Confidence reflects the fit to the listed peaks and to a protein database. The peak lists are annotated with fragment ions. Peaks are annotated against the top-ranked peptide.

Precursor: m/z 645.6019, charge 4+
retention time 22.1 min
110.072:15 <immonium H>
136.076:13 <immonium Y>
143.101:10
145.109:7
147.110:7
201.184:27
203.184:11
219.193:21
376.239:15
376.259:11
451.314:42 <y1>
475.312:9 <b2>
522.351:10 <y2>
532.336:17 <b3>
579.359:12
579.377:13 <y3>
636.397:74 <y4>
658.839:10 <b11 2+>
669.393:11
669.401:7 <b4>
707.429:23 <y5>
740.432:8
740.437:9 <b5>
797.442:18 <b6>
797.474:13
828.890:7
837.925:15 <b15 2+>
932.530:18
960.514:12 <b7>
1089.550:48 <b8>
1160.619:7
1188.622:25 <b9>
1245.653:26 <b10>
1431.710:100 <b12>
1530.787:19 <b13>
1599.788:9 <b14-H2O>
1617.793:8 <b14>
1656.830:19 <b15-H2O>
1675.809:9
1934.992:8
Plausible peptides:
1. (+304.21)-AVGHAGYEVGADVSGVVAGGAK(+304.21) - 99%
PTMs: an iTRAQ 8-plex tag on the N-terminus and an iTRAQ 8-plex tag on K22; Monoisotopic mass: 2578.3965 Da; Share of listed intensity explained: 73%; Backbone bonds with an ion: 19 of 21; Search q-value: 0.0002; Organism: Arachis hypogaea; Observed mass: 2578.378 Da

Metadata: The analysed material came from Arachis hypogaea. The sample: run type: fraction series; material: shell; extract: high-pH reversed-phase peptide fraction; itraq channels: mixed treatment conditions. Digestion of the proteins employed trypsin. Source instrument: TripleTOF 5600.